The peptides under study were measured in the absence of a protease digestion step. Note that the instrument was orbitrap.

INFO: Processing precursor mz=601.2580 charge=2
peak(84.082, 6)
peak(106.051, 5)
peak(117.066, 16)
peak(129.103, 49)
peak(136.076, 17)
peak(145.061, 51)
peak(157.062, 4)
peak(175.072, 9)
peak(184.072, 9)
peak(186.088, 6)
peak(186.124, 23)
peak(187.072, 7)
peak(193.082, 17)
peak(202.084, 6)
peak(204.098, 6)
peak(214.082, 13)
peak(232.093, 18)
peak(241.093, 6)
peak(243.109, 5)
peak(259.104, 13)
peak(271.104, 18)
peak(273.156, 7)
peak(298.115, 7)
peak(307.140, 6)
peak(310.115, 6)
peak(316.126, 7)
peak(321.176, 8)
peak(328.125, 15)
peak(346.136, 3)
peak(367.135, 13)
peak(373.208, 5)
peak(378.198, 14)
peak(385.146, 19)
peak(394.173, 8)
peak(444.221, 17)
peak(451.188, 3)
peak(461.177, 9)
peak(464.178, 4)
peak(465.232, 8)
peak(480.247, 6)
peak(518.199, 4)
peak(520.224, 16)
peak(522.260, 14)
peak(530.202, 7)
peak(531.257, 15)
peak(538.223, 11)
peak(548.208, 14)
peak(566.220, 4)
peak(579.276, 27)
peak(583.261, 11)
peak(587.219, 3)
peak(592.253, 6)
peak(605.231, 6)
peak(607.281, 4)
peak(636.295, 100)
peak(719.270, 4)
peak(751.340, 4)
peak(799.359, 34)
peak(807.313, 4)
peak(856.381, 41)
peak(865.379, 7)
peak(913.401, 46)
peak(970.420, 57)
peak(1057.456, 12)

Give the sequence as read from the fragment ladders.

In neutral form, the 2+ precursor at m/z 601.2580 has a mass of 1200.501 Da.

y series, reading in from the C-terminus, initial value water plus a proton (19.018):
y1 106.051: +87.033 = S
y2 193.082: +87.031 = S
y3 321.176: +128.094 = K
y4 378.198: +57.022 = G
y5 465.232: +87.034 = S
y ion 579.276: +114.044 = a mass that would fit N, or G + G
y ion 636.295: +57.019 = G
y ion 799.359: +163.064 = Y
y ion 856.381: +57.022 = G
y ion 913.401: +57.020 = G
y ion 970.420: +57.019 = G
y ion 1057.456: +87.036 = S
End of the y ladder to MH+: 144.05 = maybe G + S; order not shown

b ions, from the N-terminus, starting at a proton (1.007):
b2 145.061: +144.054 = maybe G + S; order not shown
b3 232.093: +87.032 = S
b ion 346.136: +114.043 = a mass that would fit N, or G + G
b ion 566.220: +220.084 = maybe G + Y; order not shown

These steps get as far as {144.054}SGGGYG{114.044}SGKSS, leaving the gaps open.

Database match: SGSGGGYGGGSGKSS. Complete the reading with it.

144.054 Da is SG, whose residues add up to 144.053.
114.044 Da is GG, whose residues add up to 114.043.
Total: 1200.501 Da calculated, 1200.501 Da from the precursor.

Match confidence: 99%
Explained peaks:
  84.08 immonium K-NH3
  106.05 y1
  117.07 a2
  136.08 immonium Y
  145.06 b2
  175.07 y2-H2O
  184.07 internal GSG-H2O
  186.12 internal GK
  193.08 y2
  202.08 internal GSG
  204.10 a3
  214.08 b3-H2O
  232.09 b3
  259.10 internal GSGG
  271.10 b4-H2O
  273.16 internal SGK
  321.18 y3
  328.13 b5-H2O
  346.14 b5
  378.20 y4
  385.15 b6-H2O
  465.23 y5
  520.22 y13-H2O²⁺
  538.22 a7
  548.21 b7-H2O
  566.22 b7
  579.28 y7
  592.25 prec-H2O²⁺
  605.23 b8-H2O
  636.30 y8
  719.27 b10-H2O
  799.36 y9
  856.38 y10
  913.40 y11
  970.42 y12
  1057.46 y13